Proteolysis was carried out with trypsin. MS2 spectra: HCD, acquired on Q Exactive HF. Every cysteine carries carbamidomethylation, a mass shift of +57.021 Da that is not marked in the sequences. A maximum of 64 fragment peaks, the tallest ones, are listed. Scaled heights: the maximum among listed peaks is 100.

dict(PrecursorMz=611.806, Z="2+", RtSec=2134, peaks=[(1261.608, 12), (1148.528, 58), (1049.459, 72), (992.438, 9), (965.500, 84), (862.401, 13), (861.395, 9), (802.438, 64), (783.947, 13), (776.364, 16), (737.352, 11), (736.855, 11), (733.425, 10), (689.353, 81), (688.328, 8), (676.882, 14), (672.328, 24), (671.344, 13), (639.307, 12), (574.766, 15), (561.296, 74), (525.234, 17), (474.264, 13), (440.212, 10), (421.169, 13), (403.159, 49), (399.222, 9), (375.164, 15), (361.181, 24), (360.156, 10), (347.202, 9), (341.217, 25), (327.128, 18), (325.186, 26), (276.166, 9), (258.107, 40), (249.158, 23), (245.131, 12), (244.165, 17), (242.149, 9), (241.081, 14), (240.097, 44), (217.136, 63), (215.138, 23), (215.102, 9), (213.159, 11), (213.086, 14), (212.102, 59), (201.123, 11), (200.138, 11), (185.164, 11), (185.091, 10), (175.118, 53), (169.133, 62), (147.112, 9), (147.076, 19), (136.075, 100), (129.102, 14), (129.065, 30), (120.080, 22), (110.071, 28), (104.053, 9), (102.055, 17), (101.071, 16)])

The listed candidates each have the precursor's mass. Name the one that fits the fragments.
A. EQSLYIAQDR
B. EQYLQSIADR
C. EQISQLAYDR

B. Matched ions (b and y): 3 for A, 9 for B and 3 for C.

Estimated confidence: secure
Peak identities: 101.071 Q immonium; 102.055 a1; 136.075 Y immonium; 175.118 y1; 201.123 internal SI; 240.097 b2-H2O; 241.081 b2-NH3; 242.149 internal LQ; 258.107 b2; 361.181 y3; 403.159 b3-H2O; 421.169 b3; 474.264 y4; 561.296 y5; 671.344 y6-H2O; 672.328 y6-NH3; 689.353 y6; 802.438 y7; 965.500 y8